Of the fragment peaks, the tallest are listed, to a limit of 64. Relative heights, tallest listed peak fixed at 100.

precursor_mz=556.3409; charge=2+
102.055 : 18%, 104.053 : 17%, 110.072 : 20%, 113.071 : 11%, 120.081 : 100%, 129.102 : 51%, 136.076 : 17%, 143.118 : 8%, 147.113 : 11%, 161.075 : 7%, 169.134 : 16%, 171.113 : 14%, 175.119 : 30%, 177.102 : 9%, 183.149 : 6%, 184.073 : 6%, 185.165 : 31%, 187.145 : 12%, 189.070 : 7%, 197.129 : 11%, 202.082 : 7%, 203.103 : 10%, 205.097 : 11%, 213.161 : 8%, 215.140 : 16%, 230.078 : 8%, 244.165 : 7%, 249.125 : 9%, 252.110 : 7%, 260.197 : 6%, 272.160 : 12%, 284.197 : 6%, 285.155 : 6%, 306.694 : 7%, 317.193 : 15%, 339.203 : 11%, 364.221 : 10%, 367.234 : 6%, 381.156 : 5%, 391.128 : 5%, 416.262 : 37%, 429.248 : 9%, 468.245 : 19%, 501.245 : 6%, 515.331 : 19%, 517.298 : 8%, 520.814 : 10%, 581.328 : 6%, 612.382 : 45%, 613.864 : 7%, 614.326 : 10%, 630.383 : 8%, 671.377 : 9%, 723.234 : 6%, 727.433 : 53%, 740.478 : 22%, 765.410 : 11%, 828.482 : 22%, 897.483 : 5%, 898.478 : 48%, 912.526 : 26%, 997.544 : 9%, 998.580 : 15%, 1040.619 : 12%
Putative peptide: LGITPLQEIK
ID confidence: near certain, 99%
Not ruled out: nothing close
Modifications: none | Elemental formula: C51H90N12O15 | Intensity explained: 28% | Backbone bonds with an ion: 8 of 9 | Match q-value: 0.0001 | Protein: Tumor protein D54 (DPMN_069809, A0A9D3Z1V7) | Order not fixed by the main ion series: Q7-E8
Ion assignments: 147.113 y1, 260.197 y2, 517.298 y4, 630.383 y5, 727.433 y6, 364.221 y6²⁺, 828.482 y7, 998.580 y9, 171.113 b2, 284.197 b3, 129.102 y1-H2O, 367.234 b4-H2O, 143.118 a2, 272.160 internal-GIT, 339.203 internal-PLQ, 468.245 internal-PLQE, 581.328 internal-PLQEI, 102.055 imm. E
Apparently also in the isolation window: NDFNHELTEFGMDSVKGDKPVVAAR, charge 5, m/z 556.07; its peaks: 175.119 y1, 230.078 b2, 317.193 y3, 416.262 y4, 515.331 y5, 612.382 y6, 740.478 y7, 912.526 y9, 1040.619 y10

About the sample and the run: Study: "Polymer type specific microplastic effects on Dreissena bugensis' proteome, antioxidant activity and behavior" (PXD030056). The sample was prepared from Dreissena rostriformis bugensis. Proteolysis: trypsin. Mass spectrometer: Q Exactive HF-X.